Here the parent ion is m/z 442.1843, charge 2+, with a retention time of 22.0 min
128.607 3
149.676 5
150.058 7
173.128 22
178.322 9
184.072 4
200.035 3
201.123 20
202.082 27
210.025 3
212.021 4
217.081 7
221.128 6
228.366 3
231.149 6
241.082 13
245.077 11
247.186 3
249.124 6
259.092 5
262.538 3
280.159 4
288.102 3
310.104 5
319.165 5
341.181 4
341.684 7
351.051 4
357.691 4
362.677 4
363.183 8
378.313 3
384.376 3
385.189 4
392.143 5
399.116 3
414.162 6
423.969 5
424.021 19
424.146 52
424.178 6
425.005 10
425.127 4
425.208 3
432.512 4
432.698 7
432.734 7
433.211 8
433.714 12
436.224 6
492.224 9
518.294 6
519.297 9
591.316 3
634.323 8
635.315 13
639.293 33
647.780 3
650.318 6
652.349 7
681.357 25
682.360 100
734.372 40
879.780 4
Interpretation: DEFEMGR
Certainty: more likely than not
Peak assignments: 217.081 a2+; 245.077 b2+; 363.183 y3+; 392.143 b3+; 492.224 y4+; 639.293 y5+

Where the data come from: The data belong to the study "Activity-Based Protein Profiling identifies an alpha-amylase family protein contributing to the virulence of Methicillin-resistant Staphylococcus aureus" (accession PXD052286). Derived from Staphylococcus aureus. Recorded for this sample: strain: USA300 JE2; material: cells; medium: tryptic soy agar with 100 mM MgCl2; time: 24 h growth; extract: streptavidin enrichment of probe-labelled proteins. Cleaved with trypsin. Tandem mass spectra were obtained on LTQ Orbitrap by means of CID fragmentation.